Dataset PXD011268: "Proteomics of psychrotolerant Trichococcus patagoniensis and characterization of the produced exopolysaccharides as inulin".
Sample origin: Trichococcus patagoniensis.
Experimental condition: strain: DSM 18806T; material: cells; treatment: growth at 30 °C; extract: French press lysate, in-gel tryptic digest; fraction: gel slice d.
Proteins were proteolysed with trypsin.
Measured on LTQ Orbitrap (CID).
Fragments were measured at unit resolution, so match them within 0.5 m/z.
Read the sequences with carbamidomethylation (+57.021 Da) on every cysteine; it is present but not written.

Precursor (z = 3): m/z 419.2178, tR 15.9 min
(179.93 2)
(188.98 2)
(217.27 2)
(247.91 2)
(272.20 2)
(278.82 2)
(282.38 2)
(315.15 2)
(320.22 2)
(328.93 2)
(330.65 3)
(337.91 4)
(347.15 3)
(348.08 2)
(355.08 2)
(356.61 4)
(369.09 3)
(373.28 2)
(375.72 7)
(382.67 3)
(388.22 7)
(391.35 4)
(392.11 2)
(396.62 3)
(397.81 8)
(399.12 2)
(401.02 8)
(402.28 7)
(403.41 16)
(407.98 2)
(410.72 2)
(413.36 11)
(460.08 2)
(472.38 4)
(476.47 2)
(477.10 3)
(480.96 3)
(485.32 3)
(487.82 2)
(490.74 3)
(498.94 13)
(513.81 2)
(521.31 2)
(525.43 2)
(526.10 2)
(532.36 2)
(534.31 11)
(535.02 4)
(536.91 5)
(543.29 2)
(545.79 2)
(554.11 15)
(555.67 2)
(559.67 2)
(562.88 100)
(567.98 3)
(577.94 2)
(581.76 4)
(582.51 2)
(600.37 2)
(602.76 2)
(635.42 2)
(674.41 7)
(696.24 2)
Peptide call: MGSKRNPFYR (99%)
Modified residues: none; Monoisotopic mass: 1254.6292 Da; Precursor error: +1.9 ppm; Explained intensity: 44%; Source protein: Small ribosomal subunit protein bS16 (rpsP, A0A2T5IAE5); Protein's organism: Trichococcus patagoniensis; Neutral mass: 1254.632 Da
Matched peaks: precursor-H2O+++ at 413.36 | y3+ at 485.32 | y8++ at 534.31 | y9-H2O++ at 554.11 | y9++ at 562.88 | b6+ at 674.41